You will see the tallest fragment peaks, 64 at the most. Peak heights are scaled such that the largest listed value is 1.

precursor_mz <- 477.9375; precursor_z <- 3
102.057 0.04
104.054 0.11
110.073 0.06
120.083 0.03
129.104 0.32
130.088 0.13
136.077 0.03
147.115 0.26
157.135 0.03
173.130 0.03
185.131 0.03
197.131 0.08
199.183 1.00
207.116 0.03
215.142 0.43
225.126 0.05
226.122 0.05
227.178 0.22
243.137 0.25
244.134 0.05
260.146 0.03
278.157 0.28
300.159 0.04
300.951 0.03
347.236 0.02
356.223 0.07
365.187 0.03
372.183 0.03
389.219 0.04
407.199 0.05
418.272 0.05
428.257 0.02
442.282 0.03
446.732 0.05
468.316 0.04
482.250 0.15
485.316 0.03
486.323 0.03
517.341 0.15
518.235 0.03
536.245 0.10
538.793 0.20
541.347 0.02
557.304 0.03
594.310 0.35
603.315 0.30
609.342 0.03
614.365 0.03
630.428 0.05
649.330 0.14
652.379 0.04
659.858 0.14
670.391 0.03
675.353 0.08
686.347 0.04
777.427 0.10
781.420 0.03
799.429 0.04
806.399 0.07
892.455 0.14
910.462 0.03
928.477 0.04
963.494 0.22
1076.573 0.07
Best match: LIELADKLEEMK
Certainty: confident
Runners-up: none found
Theoretical neutral mass: 1430.7691 Da
Precursor error: +15.1 ppm
Peak identities: 102.057 (Imm-E); 104.054 (Imm-M); 129.104 (y1-H2O); 130.088 (y1-NH3); 147.115 (y1); 157.135 (internal LA-CO); 185.131 (internal LA); 199.183 (a2); 215.142 (internal IE-CO); 225.126 (internal IE-H2O); 227.178 (b2); 243.137 (internal IE); 244.134 (internal DK); 260.146 (y2-H2O); 278.157 (y2); 300.159 (internal LAD); 356.223 (b3); 372.183 (internal LEE); 389.219 (y6^2+); 407.199 (y3); 428.257 (internal LADK); 446.732 (y7^2+); 482.250 (y8^2+); 518.235 (y4-H2O); 536.245 (y4); 538.793 (y9^2+); 594.310 (y10-H2O^2+); 603.315 (y10^2+); 649.330 (y5); 659.858 (y11^2+); 777.427 (y6); 892.455 (y7); 963.494 (y8); 1076.573 (y9)

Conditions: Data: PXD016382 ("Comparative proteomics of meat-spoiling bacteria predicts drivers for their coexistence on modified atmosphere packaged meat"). The sample: material: bacterial cells; medium: meat simulation medium; time: exponential growth phase. The protease used was trypsin. MS instrument: Q Exactive HF-X | fragmentation: HCD.